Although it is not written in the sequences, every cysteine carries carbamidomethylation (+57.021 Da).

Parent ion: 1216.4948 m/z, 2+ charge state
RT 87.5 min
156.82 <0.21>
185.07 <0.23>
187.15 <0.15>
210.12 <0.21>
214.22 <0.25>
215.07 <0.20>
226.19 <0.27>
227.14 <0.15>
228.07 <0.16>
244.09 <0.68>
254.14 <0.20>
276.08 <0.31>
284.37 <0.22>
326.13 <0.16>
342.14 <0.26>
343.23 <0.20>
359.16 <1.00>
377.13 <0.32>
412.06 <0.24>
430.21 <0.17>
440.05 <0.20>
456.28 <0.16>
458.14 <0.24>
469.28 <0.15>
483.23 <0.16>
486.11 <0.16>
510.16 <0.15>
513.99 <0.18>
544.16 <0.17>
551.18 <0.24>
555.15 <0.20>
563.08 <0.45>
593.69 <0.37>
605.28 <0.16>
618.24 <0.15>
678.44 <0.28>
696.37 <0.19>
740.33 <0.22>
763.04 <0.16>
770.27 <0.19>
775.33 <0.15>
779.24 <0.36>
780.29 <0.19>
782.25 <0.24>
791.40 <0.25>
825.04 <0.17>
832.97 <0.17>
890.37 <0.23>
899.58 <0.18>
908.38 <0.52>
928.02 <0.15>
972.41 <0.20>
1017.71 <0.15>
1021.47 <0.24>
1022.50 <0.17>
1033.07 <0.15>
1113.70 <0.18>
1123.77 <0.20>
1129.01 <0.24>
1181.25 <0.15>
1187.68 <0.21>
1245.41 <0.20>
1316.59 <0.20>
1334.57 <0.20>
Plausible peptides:
1) NEDVNIDS(+79.97)NQSDIETDGETEK	about even, 60%
2) NEDVNIDSNQS(+79.97)DIETDGETEK	less likely, 35%
The site of the modification is ambiguous.
From protein: Conserved oligomeric Golgi complex subunit 4 (COG4, Q06096)
Residues: 342-362
Observed mass: 2430.975 Da
Explained peaks (first sequence): 244.09 -> b2 | 276.08 -> y2 | 342.14 -> b3-NH3 | 359.16 -> b3 | 377.13 -> y3 | 430.21 -> a4 | 440.05 -> b4-H2O | 458.14 -> b4 | 544.16 -> a5 | 555.15 -> b5-NH3 | 563.08 -> y5 | 779.24 -> y7 | 780.29 -> y7 13C | 782.25 -> b7-H2O | 890.37 -> y8-H2O | 908.38 -> y8 | 1021.47 -> y9 | 1022.50 -> y9 13C | 1334.57 -> y12-NH3

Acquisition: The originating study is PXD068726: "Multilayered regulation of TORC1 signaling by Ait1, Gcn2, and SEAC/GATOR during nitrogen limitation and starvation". Sample origin: Saccharomyces cerevisiae. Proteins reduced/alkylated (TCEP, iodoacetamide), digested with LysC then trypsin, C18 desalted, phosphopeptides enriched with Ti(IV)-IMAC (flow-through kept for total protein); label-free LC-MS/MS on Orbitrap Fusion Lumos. Enzyme: trypsin. Spectra from Orbitrap Fusion Lumos. MS2 resolution: low (0.5 m/z tolerance).